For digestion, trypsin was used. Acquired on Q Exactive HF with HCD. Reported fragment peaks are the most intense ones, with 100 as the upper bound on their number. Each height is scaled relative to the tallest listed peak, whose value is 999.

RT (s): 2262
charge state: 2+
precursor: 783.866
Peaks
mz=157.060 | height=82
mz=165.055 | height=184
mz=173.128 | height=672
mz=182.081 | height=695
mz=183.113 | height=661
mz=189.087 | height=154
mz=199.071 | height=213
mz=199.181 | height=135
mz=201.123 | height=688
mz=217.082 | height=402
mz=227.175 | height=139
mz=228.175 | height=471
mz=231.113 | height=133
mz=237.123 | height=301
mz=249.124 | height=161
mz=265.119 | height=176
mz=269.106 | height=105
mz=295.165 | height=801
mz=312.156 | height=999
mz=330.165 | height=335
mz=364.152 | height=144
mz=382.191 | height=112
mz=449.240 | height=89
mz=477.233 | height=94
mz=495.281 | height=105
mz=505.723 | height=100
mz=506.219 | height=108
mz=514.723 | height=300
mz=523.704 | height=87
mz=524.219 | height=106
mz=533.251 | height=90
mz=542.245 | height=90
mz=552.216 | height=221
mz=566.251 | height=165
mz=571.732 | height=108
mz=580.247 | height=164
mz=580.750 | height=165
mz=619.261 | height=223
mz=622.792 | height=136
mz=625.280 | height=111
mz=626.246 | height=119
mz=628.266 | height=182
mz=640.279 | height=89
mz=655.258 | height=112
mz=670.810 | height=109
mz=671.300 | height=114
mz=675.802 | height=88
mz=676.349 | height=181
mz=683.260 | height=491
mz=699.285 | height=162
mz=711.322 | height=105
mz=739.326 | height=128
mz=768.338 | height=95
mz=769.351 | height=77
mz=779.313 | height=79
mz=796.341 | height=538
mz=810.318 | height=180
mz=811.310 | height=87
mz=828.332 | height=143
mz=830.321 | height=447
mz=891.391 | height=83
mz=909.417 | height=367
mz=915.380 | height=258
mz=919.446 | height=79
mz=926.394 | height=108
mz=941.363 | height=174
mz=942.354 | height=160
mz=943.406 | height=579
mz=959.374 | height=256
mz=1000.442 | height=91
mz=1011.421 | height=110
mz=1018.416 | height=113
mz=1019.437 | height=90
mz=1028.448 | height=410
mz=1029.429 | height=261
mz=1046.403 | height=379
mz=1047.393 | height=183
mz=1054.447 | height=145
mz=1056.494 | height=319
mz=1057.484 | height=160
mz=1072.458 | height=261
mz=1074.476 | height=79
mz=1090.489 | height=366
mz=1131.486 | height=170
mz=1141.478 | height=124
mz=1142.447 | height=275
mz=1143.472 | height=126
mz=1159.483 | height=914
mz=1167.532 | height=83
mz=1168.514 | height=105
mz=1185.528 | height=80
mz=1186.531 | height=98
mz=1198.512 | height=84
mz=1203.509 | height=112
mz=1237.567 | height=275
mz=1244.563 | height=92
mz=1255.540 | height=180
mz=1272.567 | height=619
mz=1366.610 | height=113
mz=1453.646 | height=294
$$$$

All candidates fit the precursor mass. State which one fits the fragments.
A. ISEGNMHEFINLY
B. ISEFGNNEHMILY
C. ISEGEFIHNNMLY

ISEFGNNEHMILY, labeled B. Compare the matched b and y ions: 8 for A, 17 for B and 8 for C.

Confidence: 99%
Assignments: 173.128: a2+ | 182.081: y1+ | 183.113: b2-H2O+ | 189.087: SE-CO internal | 199.071: SE-H2O internal | 199.181: IL-CO internal | 201.123: b2+ | 217.082: SE internal | 227.175: IL internal | 269.106: HM internal | 295.165: y2+ | 312.156: b3-H2O+ | 330.165: b3+ | 364.152: SEF internal | 382.191: HMI internal | 449.240: a4+ | 477.233: b4+ | 505.723: b9-H2O++ | 506.219: b9-NH3++ | 514.723: b9++ | 571.732: b10-NH3++ | 580.247: b10++ | 580.750: b10++ isotope | 628.266: b11-NH3++ | 676.349: y5+ | 891.391: b8+ | 919.446: y7+ | 1000.442: a9+ | 1011.421: b9-NH3+ | 1028.448: b9+ | 1090.489: y9+ | 1131.486: a10+ | 1141.478: b10-H2O+ | 1142.447: b10-NH3+ | 1159.483: b10+ | 1237.567: y10+ | 1255.540: b11-NH3+ | 1272.567: b11+ | 1366.610: y11+ | 1453.646: y12+